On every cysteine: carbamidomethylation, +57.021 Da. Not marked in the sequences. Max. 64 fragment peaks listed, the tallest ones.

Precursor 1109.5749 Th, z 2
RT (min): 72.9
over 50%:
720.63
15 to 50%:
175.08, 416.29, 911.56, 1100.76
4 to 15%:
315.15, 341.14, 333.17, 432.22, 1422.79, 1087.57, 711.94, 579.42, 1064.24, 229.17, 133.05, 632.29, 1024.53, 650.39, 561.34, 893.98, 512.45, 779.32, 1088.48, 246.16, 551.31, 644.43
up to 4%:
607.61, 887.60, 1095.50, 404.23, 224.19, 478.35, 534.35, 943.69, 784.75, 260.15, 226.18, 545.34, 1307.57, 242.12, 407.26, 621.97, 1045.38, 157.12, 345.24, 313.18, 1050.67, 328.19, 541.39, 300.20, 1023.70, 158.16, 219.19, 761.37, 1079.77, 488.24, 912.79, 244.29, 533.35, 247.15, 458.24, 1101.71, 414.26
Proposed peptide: ATCVFAEPQFRPAVVEAVAR (very strong, 99%)
Molecular formula: C99H156N28O28S
Explained intensity: 71%
Cleavages seen: 14 of 19
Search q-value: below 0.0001
Precursor neutral mass: 2217.135 Da
Order not shown by the fragments: A1-T2, P8-F10, P12-V14
What each peak is:
mz,ion
157.12,y1-H2O
175.08,y1
229.17,y2-NH3
246.16,y2
315.15,b3-H2O
328.19,y3-NH3
333.17,b3
345.24,y3
404.23,a4
414.26,b4-H2O
416.29,y4
432.22,b4
534.35,y10²⁺
545.34,y5
551.31,a5
561.34,b5-H2O
579.42,b5
632.29,b6-H2O
644.43,y6
650.39,b6
720.63,y13²⁺
761.37,b7-H2O
779.32,b7
893.98,y16²⁺
911.56,y9
943.69,y17²⁺
1023.70,y18²⁺
1050.67,y10-NH3
1100.76,p-H2O²⁺
1307.57,b11
1422.79,y13-NH3

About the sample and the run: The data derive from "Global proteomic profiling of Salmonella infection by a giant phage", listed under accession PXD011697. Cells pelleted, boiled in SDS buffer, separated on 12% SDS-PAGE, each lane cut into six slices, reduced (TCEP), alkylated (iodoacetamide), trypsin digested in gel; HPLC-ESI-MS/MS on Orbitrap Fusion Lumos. Conditions of this sample: organism: Salmonella enterica serovar Typhimurium; material: cells; medium: M9CA medium with glucose. enzyme=trypsin. Recorded on Orbitrap Fusion Lumos. Expect fragment mass errors of up to 0.5 m/z.